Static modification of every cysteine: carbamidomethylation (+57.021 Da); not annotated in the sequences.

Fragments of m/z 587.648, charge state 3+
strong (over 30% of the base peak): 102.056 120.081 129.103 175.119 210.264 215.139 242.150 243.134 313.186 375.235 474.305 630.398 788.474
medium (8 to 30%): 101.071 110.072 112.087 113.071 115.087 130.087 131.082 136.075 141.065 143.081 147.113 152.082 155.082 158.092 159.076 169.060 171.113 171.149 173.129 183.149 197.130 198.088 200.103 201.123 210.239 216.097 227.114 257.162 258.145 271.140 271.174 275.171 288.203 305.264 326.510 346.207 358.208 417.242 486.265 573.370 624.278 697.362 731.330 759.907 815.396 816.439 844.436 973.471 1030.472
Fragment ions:
imm(E)	102.056
imm(R-NH3)	112.087
imm(F)	120.081
GT-CO internal	131.082
GT-H2O internal	141.065
PG internal	155.082
y1-NH3	158.092
GT internal	159.076
SI-CO internal	173.129
y1	175.119
GTG-H2O internal	198.088
SI internal	201.123
a2	215.139
GTG internal	216.097
b2	243.134
TGV internal	258.145
y2-NH3	271.174
y2	288.203
y3-NH3	358.208
y3	375.235
y4	474.305
b4	486.265
y5	573.370
y6	630.398
b7	697.362
y15++	759.907
y8	788.474
a8	816.439
b8	844.436
b9	973.471
Likeliest peptide: LESRPGGFEGTGVVSIR [99%]
Calculated monoisotopic mass: 1759.9217 Da
Intensity explained: 61%
Protein: CpaF family protein (cpaF2, Q0K4T6)
Location: 264-280
Precursor neutral mass: 1759.922 Da
Residues the ladder does not order: L1-E2, S3-R4, P5-G7, G10-T11

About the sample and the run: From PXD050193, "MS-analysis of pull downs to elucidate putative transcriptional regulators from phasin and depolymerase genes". The origin of the sample is Cupriavidus necator H16. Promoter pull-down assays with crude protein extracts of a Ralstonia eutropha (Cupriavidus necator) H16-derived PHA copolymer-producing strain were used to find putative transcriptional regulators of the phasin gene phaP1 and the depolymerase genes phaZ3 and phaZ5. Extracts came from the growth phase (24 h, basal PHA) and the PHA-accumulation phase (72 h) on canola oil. Conditions of this sample: strain: Re2058/pCB113 (derived from H16); material: promoter pull-down eluate from crude protein extract; medium: mineral salts medium with canola oil and urea; treatment: promoter DNA pull-down. The enzyme used for digestion was trypsin. Acquired on Q Exactive HF. The software merged each recognised isotope cluster into one peak at charge 1.